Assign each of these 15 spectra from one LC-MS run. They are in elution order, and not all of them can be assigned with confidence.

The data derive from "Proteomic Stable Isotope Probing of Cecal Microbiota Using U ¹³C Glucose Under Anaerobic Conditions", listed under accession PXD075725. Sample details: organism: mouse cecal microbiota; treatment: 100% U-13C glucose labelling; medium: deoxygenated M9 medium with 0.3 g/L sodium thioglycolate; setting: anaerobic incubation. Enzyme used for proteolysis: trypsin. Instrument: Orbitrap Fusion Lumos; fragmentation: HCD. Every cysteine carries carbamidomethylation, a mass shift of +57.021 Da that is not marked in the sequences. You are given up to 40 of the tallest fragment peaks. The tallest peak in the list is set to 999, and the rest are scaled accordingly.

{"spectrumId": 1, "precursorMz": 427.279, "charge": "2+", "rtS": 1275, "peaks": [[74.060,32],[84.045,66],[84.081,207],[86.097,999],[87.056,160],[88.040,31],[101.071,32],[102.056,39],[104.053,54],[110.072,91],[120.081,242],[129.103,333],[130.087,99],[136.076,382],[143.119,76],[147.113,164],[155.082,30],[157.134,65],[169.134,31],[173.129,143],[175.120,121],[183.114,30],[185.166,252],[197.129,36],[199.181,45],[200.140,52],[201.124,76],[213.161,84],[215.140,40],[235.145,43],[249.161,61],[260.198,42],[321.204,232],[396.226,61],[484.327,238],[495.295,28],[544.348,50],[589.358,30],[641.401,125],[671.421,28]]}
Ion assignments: 147.113 -> y1, 544.348 -> y6, 641.401 -> y7, 321.204 -> y7^2+, 213.161 -> b2, 129.103 -> y1-18, 130.087 -> y1-17, 185.166 -> a2, 155.082 -> int. PG, 396.226 -> int. PGVAA, 495.295 -> int. PGVAAV, 84.081 -> imm. K-17, 86.097 -> imm. L/I
What it could be:
1. VLPGVAAVK: very likely
PTMs: none
Matched intensity: 54%
Order not shown by the fragments: V1-L2, G4-V8

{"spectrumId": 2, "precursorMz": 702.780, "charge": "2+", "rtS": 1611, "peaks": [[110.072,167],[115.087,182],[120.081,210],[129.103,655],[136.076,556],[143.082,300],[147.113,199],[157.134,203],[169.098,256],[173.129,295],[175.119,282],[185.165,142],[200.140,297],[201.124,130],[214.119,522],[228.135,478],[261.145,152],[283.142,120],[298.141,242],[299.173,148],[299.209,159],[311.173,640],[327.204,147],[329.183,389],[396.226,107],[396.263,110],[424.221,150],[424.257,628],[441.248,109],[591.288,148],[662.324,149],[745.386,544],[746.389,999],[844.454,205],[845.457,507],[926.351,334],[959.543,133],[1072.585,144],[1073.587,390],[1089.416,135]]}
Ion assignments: 175.119 -> y1, 926.351 -> y8, 1089.416 -> y9, 298.141 -> b3-18, 136.076 -> imm. Y
What it could be:
1. DSLYGYDDDGER: very likely
PTMs: none
Matched intensity: 13%
Order not shown by the fragments: D1-L3, G5-E11

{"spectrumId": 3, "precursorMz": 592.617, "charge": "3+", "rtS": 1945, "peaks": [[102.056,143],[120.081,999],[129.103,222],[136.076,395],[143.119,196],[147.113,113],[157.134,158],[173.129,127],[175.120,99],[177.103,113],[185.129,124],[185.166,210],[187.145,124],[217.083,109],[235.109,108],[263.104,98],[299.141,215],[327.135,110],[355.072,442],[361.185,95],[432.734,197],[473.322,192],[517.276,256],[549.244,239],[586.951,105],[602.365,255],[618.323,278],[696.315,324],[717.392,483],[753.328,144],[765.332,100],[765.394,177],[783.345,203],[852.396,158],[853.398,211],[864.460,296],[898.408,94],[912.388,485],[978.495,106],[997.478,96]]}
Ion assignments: 147.113 -> y1, 473.322 -> y4, 602.365 -> y5, 717.392 -> y6, 864.460 -> y7, 432.734 -> y7^2+, 549.244 -> b5, 696.315 -> b6, 783.345 -> b7, 912.388 -> b8, 129.103 -> y1-18, 765.332 -> b7-18, 217.083 -> int. SE, 235.109 -> int. FS, 263.104 -> int. FD, 102.056 -> imm. E, 120.081 -> imm. F, 136.076 -> imm. Y
What it could be:
1. RYDGGFSEFDEAVRK: near certain
PTMs: none
Matched intensity: 58%
Order not shown by the fragments: R1-G5, A12-R14

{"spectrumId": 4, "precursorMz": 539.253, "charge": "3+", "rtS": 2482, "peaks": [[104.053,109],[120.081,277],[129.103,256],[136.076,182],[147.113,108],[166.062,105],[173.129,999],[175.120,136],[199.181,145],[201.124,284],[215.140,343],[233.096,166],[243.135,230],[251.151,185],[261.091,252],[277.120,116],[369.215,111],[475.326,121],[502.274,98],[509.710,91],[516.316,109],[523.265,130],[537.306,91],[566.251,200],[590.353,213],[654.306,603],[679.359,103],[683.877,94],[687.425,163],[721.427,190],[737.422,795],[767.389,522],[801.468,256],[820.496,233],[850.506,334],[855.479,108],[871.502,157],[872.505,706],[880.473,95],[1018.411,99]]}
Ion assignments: 175.120 -> y1, 566.251 -> y4, 1018.411 -> y8, 509.710 -> y8^2+, 243.135 -> b2, 215.140 -> a2, 104.053 -> imm. M
What it could be:
1. LEEILADEHMMER: very likely
PTMs: none
Matched intensity: 13%
Order not shown by the fragments: L1-E2, E3-L5, A6-H9, M10-E12

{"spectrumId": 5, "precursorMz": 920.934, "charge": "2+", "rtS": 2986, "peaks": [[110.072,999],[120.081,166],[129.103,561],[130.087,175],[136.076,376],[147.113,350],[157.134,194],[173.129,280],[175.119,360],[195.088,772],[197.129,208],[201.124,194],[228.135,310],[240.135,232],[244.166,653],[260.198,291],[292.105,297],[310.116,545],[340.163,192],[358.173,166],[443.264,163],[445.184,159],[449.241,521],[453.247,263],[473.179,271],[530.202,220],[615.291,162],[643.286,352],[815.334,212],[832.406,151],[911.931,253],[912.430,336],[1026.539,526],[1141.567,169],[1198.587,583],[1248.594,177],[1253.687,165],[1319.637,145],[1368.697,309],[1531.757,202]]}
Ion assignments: 175.119 -> y1, 1026.539 -> y8, 1141.567 -> y9, 1198.587 -> y10, 1368.697 -> y12, 1531.757 -> y13, 195.088 -> b2, 310.116 -> b3, 473.179 -> b4, 530.202 -> b5, 643.286 -> b6, 815.334 -> b8, 292.105 -> b3-18, 445.184 -> a4, 615.291 -> a6, 911.931 -> prec-18^2+, 912.430 -> prec-17^2+, 228.135 -> int. GLG, 110.072 -> imm. H, 136.076 -> imm. Y
What it could be:
1. HGDYGLGDANYNYILR: near certain
PTMs: none
Matched intensity: 59%
Order not shown by the fragments: H1-G2, A9-L15

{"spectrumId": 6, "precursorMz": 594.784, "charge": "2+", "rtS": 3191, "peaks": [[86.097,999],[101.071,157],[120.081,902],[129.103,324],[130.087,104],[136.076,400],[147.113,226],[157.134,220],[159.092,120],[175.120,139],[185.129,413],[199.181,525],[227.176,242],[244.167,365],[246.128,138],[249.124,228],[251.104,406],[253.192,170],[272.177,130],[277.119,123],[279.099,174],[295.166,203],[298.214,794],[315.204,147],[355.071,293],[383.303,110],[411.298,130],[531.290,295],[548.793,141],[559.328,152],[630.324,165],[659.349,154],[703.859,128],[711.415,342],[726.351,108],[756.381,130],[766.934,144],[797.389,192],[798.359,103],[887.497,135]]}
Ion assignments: 147.113 -> y1, 726.351 -> y6, 797.389 -> y7, 279.099 -> b2, 129.103 -> y1-18, 130.087 -> y1-17, 277.119 -> y2-17, 251.104 -> a2, 86.097 -> imm. L/I, 120.081 -> imm. F, 136.076 -> imm. Y
What it could be:
1. DYLAAVDFM(ox)K: very likely
PTMs: oxidation on M9
Matched intensity: 38%
Order not shown by the fragments: D1-Y2, A5-M9

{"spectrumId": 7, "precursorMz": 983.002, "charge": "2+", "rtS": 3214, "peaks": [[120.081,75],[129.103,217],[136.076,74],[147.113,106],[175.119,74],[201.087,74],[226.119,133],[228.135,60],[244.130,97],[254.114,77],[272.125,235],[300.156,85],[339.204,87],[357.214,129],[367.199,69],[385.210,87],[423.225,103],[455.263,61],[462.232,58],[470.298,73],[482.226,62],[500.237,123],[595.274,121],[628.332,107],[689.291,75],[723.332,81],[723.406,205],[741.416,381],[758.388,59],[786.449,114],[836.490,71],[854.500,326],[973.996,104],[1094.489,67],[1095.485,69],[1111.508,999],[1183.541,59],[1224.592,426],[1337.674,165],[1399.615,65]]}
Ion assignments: 147.113 -> y1, 423.225 -> y3, 595.274 -> y5, 723.332 -> y6, 1111.508 -> y9, 1224.592 -> y10, 1337.674 -> y11, 201.087 -> b2, 272.125 -> b3, 385.210 -> b4, 500.237 -> b5, 628.332 -> b6, 741.416 -> b7, 854.500 -> b8, 129.103 -> y1-18, 1094.489 -> y9-17, 254.114 -> b3-18, 367.199 -> b4-18, 482.226 -> b5-18, 723.406 -> b7-18, 836.490 -> b8-18, 244.130 -> a3, 357.214 -> a4, 973.996 -> prec-18^2+, 300.156 -> int. ALD, 470.298 -> int. LDKI, 689.291 -> int. PYQQGD, 120.081 -> imm. F, 136.076 -> imm. Y, 1095.485 -> y9-17 13C
What it could be:
1. EAALDKILPYQQGDFEK: near certain
PTMs: none
Matched intensity: 86%
Order not shown by the fragments: E1-A2, P9-Q11, G13-D14, F15-E16

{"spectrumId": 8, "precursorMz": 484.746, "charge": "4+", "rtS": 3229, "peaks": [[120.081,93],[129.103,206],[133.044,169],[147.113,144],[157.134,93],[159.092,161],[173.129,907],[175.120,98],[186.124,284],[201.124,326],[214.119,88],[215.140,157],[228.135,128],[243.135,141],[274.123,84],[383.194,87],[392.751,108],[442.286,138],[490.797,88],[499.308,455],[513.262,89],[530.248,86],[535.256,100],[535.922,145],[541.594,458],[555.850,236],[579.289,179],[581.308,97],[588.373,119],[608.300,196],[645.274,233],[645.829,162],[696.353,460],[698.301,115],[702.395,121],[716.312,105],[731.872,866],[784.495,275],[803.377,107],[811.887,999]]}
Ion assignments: 175.120 -> y1, 581.308 -> y9^2+, 645.829 -> y10^2+, 696.353 -> y11^2+, 731.872 -> y12^2+, 811.887 -> y13^2+, 541.594 -> y13^3+, 579.289 -> y14^3+, 608.300 -> y15^3+, 201.124 -> b2, 803.377 -> b14^2+, 173.129 -> a2, 274.123 -> int. LC, 133.044 -> imm. C(cam)
What it could be:
1. ISLCATEEKMEEALRR: near certain
PTMs: only the fixed ones
Matched intensity: 56%
Order not shown by the fragments: E8-L14

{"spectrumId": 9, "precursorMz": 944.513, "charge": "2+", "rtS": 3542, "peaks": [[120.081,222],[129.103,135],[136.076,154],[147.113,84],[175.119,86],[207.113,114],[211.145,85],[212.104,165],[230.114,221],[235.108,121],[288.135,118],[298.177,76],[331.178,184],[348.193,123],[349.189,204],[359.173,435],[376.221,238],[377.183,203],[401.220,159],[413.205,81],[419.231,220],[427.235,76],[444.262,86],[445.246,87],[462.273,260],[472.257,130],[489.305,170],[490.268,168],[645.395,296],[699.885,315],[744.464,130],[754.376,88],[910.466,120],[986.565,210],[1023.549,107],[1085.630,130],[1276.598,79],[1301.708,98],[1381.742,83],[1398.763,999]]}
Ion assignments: 147.113 -> y1, 376.221 -> y3, 489.305 -> y4, 645.395 -> y6, 744.464 -> y7, 986.565 -> y9, 1085.630 -> y10, 1301.708 -> y12, 1398.763 -> y13, 699.885 -> y13^2+, 230.114 -> b3, 377.183 -> b4, 490.268 -> b5, 129.103 -> y1-18, 1381.742 -> y13-17, 212.104 -> b3-18, 359.173 -> b4-18, 472.257 -> b5-18, 349.189 -> a4, 462.273 -> a5, 207.113 -> int. SF-28, 211.145 -> int. LP, 235.108 -> int. SF, 298.177 -> int. LPS, 348.193 -> int. SFL, 413.205 -> int. PSEV, 419.231 -> int. ASFL, 445.246 -> int. SFLP, 120.081 -> imm. F
What it could be:
1. AASFLPSEVNQVGVITQK: near certain
PTMs: none
Matched intensity: 82%
Order not shown by the fragments: A1-S3, S7-E8, N10-Q11, G13-V14, T16-Q17

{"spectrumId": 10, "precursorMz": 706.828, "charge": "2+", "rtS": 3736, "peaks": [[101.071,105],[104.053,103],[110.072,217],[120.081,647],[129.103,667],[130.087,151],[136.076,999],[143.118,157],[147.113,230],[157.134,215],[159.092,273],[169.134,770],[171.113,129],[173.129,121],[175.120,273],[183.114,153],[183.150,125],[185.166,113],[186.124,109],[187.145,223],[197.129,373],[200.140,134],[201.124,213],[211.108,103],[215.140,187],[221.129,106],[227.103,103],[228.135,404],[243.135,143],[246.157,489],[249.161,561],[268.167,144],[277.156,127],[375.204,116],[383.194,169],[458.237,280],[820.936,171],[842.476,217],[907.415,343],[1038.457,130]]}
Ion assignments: 175.120 -> y1, 907.415 -> y8, 1038.457 -> y9, 228.135 -> b2, 375.204 -> b3, 211.108 -> b2-17, 200.140 -> a2, 104.053 -> imm. M, 120.081 -> imm. F
What it could be:
1. LNFMGNEIGMMR: very likely
PTMs: none
Matched intensity: 22%
Order not shown by the fragments: L1-N2, G5-M11

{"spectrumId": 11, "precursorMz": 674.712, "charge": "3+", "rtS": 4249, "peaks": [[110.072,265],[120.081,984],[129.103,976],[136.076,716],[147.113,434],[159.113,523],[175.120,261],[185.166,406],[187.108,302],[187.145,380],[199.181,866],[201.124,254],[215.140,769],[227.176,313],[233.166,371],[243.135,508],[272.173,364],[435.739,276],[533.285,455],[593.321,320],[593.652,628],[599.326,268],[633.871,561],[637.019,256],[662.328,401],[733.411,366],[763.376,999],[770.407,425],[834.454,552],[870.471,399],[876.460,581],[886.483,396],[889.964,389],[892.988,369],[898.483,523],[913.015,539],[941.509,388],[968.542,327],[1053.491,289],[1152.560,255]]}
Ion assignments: 147.113 -> y1, 733.411 -> y7, 870.471 -> y8, 435.739 -> y8^2+, 941.509 -> y9, 770.407 -> y15^2+, 834.454 -> y16^2+, 898.483 -> y17^2+, 599.326 -> y17^3+, 637.019 -> y18^3+, 227.176 -> b2, 968.542 -> b9, 129.103 -> y1-18, 187.108 -> y2-17, 201.124 -> y4-17^2+, 889.964 -> y17-17^2+, 233.166 -> b4-18^2+, 199.181 -> a2, 110.072 -> imm. H
What it could be:
1. LIQKDVEAAIAHVESLTGK: very likely
PTMs: none
Matched intensity: 43%
Order not shown by the fragments: D5-A9, V13-G18

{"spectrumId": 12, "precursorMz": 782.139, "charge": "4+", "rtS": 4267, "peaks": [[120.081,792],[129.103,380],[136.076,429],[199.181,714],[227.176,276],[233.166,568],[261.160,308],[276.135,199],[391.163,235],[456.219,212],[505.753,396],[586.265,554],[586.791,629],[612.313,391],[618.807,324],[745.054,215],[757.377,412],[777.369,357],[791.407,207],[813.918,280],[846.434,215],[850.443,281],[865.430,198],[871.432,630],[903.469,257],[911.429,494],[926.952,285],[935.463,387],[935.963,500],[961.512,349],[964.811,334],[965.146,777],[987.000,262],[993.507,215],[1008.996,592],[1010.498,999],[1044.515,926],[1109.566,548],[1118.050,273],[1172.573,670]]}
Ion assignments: 612.313 -> y5, 903.469 -> y7, 1172.573 -> y10, 586.791 -> y10^2+, 757.377 -> y13^2+, 813.918 -> y14^2+, 871.432 -> y15^2+, 935.463 -> y16^2+, 1008.996 -> y17^2+, 586.265 -> b5, 911.429 -> b8, 456.219 -> b8^2+, 1010.498 -> b9, 505.753 -> b9^2+, 1109.566 -> b10, 926.952 -> y16-17^2+, 276.135 -> int. FQ, 391.163 -> int. FQD, 120.081 -> imm. F, 136.076 -> imm. Y, 935.963 -> y16^2+ 13C
What it could be:
1. YEGHVPVEVVFQDINNLPGDYKPNPER: very likely
PTMs: none
Matched intensity: 58%
Order not shown by the fragments: Y1-V5, P6-E8, N15-L17, P18-D20, Y21-K22, P23-R27

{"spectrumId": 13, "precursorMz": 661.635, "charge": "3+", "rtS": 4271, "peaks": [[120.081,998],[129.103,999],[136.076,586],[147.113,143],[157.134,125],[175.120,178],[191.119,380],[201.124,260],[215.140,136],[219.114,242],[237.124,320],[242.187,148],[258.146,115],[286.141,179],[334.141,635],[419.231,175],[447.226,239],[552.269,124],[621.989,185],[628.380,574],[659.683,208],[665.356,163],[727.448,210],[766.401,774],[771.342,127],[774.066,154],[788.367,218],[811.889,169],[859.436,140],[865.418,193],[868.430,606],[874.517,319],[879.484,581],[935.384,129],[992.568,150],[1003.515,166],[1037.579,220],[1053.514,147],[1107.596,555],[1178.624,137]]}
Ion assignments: 175.120 -> y1, 788.367 -> y6, 935.384 -> b8, 771.342 -> y6-17, 120.081 -> imm. F, 136.076 -> imm. Y
What it could be:
1. APMEYVDEFLQNQENR: toss-up

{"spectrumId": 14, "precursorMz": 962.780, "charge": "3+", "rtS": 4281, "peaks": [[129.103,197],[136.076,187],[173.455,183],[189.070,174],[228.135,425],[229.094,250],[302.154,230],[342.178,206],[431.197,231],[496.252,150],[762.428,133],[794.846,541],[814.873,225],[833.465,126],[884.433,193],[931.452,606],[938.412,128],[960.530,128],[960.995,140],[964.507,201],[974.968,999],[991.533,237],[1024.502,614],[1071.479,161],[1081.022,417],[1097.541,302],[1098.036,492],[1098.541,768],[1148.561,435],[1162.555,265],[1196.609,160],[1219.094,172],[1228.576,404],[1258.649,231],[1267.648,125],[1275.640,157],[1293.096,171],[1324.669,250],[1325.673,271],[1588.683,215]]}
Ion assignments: 762.428 -> y6, 833.465 -> y7, 991.533 -> y9, 931.452 -> y17^2+, 974.968 -> y18^2+, 1024.502 -> y19^2+, 1098.036 -> y20^2+, 1148.561 -> y21^2+, 1228.576 -> y22^2+, 1293.096 -> y23^2+, 189.070 -> b2, 302.154 -> b3, 431.197 -> b4, 938.412 -> b8, 129.103 -> y1-18, 1098.541 -> y20^2+ 13C
What it could be:
1. MGIECTFVSPDASEEELSAAFRPNTK: very likely
PTMs: only the fixed ones
Matched intensity: 52%
Order not shown by the fragments: M1-G2, P10-L17, S18-A19, F21-K26
Probably mixed in: GVVTELGAVNVMTGVYTGR, charge 2, m/z 962.00; its peaks: 496.252 -> y4, 884.433 -> y8, 1097.541 -> y10, 1196.609 -> y11, 1267.648 -> y12, 1324.669 -> y13

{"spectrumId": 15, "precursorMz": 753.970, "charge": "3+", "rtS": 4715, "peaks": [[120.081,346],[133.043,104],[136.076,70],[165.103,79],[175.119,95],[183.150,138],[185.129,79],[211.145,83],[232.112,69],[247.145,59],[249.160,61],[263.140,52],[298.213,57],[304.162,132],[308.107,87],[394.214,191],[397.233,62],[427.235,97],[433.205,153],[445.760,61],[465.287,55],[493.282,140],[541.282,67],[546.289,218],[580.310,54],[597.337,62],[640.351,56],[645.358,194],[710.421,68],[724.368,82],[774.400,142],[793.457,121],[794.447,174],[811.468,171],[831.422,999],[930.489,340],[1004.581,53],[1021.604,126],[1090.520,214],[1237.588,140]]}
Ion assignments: 175.119 -> y1, 133.043 -> a1
What it could be:
1. CDMVDDEEMLELVEMDMR: toss-up
Probably mixed in: LALANNLTPIFCVGEVLEER, charge 3, m/z 753.40; its peaks: 185.129 -> b2, 298.213 -> b3, 304.162 -> y2, 433.205 -> y3, 546.289 -> y4, 597.337 -> b6, 645.358 -> y5, 710.421 -> b7, 774.400 -> y6, 811.468 -> b8, 831.422 -> y7, 930.489 -> y8, 1021.604 -> b10, 1090.520 -> y9, 1237.588 -> y10